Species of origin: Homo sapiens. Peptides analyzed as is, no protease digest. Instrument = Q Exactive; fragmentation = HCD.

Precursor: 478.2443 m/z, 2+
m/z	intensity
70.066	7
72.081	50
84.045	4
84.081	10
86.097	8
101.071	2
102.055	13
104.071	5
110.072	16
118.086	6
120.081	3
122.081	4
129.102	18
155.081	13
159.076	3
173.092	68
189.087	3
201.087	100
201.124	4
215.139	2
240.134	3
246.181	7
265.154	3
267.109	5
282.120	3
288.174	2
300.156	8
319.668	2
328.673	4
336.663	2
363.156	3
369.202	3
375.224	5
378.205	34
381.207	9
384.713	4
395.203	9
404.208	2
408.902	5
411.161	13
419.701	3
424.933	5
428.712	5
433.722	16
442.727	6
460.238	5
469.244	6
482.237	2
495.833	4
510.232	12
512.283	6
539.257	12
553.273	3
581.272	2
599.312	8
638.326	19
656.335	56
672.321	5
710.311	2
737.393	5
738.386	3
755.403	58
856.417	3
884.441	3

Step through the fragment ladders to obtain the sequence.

Converting the precursor at m/z 478.2443 (2+) to neutral mass gives 954.474 Da.

Take water plus a proton (19.018) as the start and read the y series from the C-terminus:
y1 118.086: +99.068 = V
y2 246.181: +128.095 = K
y3 375.224: +129.043 = E
y4 512.283: +137.059 = H
y5 599.312: +87.029 = S
y6 656.335: +57.023 = G
y7 755.403: +99.068 = V
y8 884.441: +129.038 = E
The last y ion falls 71.04 short of MH+, which corresponds to A

The b ions, taken from the N-terminus, build up from a proton (1.007):
b2 201.087: +200.080 = a mass that would fit A + E, or C + P
b3 300.156: +99.069 = V
b? 581.272: +281.116 = an unread stretch
b? 710.311: +129.039 = E
What is left from the last b ion to MH+ less water: 227.16 = a mass that would fit K + V

Spectrum assigned to AEVGSHEKV (calc. 954.477 Da).

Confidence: near certain
Interpreted peaks: 201.087 (b2), 173.092 (a2), 755.403 (y7), 656.335 (y6), 72.081 (Imm-V), 378.205 (y7++), 638.326 (y6-H2O), 433.722 (y8-H2O++), 110.072 (Imm-H), 411.161 (int GSHE), 102.055 (Imm-E), 84.081 (Imm-K-NH3), 395.203 (int HEK), 300.156 (b3), 599.312 (y5), 246.181 (y2), 512.283 (y4), 469.244 (prec-H2O++), 118.086 (y1), 442.727 (y8++), 267.109 (int HE), 375.224 (y3), 737.393 (y7-H2O), 328.673 (y6++), 84.045 (Imm-E-H2O), 282.120 (int GSH), 369.202 (y7-H2O++), 884.441 (y8), 553.273 (a6), 319.668 (y6-H2O++), 710.311 (b7), 581.272 (b6), 482.237 (int SHEK)